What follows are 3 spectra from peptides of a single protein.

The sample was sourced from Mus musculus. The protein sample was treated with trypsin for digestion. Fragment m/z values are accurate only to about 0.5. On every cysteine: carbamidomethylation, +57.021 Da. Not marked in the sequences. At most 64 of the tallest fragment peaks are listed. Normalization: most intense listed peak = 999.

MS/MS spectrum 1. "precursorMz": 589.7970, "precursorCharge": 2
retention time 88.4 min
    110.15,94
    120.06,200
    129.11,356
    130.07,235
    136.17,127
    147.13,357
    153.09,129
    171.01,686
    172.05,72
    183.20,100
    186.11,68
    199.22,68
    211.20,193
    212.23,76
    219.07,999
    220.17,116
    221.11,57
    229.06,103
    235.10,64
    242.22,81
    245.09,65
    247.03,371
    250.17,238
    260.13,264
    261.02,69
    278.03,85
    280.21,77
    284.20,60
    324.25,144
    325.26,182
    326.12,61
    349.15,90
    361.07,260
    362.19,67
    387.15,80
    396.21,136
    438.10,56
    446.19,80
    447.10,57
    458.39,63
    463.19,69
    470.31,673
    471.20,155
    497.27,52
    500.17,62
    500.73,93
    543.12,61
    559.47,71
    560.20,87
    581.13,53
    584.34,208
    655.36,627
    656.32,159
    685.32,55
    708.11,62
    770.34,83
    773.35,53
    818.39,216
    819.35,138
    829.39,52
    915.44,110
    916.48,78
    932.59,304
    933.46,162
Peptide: DMNYANPIIK
Assignment confidence: 99%
Close rivals: n/a
Fragment matches:
a2: 219.07
y4: 470.31
y6: 655.36
b2: 247.03
y1: 147.13
y1-H2O: 129.11
y8: 932.59
y2: 260.13
b3: 361.07
y7: 818.39
y5: 584.34
y8 isotope: 933.46
y6 isotope: 656.32
y4 isotope: 471.20
y7 isotope: 819.35
Y immonium: 136.17
y8-NH3: 915.44
b2-H2O: 229.06
y2-H2O: 242.22
y8-NH3 isotope: 916.48
b3 isotope: 362.19

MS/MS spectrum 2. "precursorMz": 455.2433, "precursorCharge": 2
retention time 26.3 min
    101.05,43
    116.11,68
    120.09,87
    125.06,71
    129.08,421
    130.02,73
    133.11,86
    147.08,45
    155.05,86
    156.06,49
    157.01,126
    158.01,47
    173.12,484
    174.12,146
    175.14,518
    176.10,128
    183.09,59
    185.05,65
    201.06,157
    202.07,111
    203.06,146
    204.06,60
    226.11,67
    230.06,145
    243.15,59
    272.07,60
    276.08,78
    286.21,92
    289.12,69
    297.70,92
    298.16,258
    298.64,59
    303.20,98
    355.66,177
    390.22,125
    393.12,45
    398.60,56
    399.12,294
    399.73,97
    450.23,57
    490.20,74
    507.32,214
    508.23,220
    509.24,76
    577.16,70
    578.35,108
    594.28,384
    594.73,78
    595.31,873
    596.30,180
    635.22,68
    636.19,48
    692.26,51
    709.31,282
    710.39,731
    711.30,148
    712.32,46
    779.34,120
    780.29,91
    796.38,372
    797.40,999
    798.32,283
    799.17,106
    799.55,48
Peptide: LSDSGFKR
Assignment confidence: 99%
Close rivals: n/a
Fragment matches:
y1: 175.14
a2: 173.12
y5: 594.28
y7: 796.38
y6: 709.31
b3-H2O: 298.16
y4: 507.32
b2: 201.06
y1-H2O: 157.01
y7-NH3: 779.34
y2: 303.20
y5²⁺: 297.70
y2-NH3: 286.21
F immonium: 120.09
y4-NH3: 490.20
b2-H2O: 183.09
y3: 450.23
y6-NH3: 692.26

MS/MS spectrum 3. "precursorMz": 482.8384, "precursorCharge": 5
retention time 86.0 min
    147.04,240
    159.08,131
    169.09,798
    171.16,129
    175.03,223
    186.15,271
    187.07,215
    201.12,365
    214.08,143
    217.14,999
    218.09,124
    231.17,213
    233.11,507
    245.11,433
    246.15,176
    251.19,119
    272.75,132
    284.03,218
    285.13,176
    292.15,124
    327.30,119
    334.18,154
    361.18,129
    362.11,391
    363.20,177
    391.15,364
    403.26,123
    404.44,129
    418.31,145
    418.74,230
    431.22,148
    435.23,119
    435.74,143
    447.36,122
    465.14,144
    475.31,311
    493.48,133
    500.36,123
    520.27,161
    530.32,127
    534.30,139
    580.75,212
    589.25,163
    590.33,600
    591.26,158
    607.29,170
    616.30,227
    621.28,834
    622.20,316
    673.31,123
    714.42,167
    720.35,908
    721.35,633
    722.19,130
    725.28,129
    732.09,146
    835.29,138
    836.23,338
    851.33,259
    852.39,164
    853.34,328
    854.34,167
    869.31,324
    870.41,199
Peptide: QIHLDMDINVAYKHEGDFHK
Assignment confidence: 99%
Close rivals: n/a
Fragment matches:
b6-H2O: 720.35
b10²⁺: 590.33
b7: 853.34
y7: 869.31
y7-H2O: 851.33
y1: 147.04
y10²⁺: 616.30
y2: 284.03
y7 isotope: 870.41
b5: 607.29
b7 isotope: 854.34
y7-H2O isotope: 852.39
b5-H2O: 589.25
y3: 431.22
y6: 732.09
a2: 214.08
b7-H2O: 835.29
b3-H2O: 361.18

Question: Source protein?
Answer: Complement C5 (C5, P06684).